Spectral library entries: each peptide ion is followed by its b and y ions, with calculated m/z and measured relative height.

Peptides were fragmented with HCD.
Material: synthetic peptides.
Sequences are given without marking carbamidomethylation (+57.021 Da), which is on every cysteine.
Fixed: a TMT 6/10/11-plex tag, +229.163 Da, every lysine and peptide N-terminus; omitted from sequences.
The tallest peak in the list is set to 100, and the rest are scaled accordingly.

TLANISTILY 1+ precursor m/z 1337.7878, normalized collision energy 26
331.218 3 b1
444.302 6 b2
515.339 11 b3
629.382 20 b4
742.466 45 b5
829.498 26 b6
930.546 43 b7
1043.630 100 b8
1156.714 95 b9

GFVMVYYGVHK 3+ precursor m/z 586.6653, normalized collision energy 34
257.171 100 y2++
287.192 2 b1
306.705 15 y3++
335.216 28 y4++
376.276 93 y1
416.748 26 y5++
434.260 7 b2
498.279 12 y6++
513.335 77 y2
533.328 26 b3
547.813 3 y7++
612.403 11 y3
664.369 48 b4
669.424 37 y4
691.860 3 b10++
763.437 56 b5
832.488 14 y5
926.501 24 b6
995.551 6 y6
1089.564 4 b7
1146.586 11 b8
1245.654 4 b9

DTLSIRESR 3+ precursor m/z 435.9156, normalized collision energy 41
175.119 39 y1
262.151 74 y2
274.151 2 y4++
330.693 4 y5++
345.197 58 b1
374.209 6 y6++
391.194 28 y3
430.751 5 y7++
446.245 100 b2
458.277 9 b6++
481.275 32 y8++
522.798 2 b7++
547.295 1 y4
559.329 34 b3
566.314 4 b8++
646.361 30 b4
747.411 3 y6
759.445 5 b5